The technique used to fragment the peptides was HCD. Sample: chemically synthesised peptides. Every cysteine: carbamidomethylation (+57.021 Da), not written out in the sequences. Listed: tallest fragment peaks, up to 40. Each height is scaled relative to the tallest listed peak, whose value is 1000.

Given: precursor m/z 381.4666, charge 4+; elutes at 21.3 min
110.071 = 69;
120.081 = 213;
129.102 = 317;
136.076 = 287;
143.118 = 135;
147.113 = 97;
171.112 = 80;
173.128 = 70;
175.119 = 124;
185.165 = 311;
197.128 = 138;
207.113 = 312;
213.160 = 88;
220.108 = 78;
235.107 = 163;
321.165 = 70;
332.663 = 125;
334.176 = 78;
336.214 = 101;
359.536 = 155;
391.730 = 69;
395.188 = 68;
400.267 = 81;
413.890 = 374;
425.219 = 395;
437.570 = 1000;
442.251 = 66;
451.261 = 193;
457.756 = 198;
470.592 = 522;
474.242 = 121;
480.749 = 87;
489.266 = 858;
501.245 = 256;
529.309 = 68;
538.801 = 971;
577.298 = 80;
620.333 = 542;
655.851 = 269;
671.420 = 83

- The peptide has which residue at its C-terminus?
  R, that is, arginine.

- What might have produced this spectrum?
  IVAYVKYNGSRPR [0.99]

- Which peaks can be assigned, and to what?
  [(136.076, "imm Y"), (143.118, "int VA-CO"), (171.112, "int VA"), (175.119, "y(1)"), (185.165, "a(2)"), (207.113, "int AY-CO"), (213.160, "b(2)"), (235.107, "int AY"), (334.176, "int VAY"), (359.536, "y(9)^3"), (413.890, "y(10)^3"), (425.219, "y(7)^2"), (437.570, "y(11)^3"), (470.592, "y(12)^3"), (480.749, "y(8)-NH3^2"), (489.266, "y(8)^2"), (538.801, "y(9)^2"), (620.333, "y(10)^2"), (655.851, "y(11)^2")]

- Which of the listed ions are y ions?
  y1, y7, y8, y9, y10, y11 and y12.

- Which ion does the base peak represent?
  The ion y(11)^3 accounts for m/z 437.570: the last 11 residues (AYVKYNGSRPR), charge 3+.

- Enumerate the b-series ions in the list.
  b2.

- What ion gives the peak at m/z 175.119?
  At m/z 175.119 the ion is y(1), which denotes the last residue (R), charge 1+.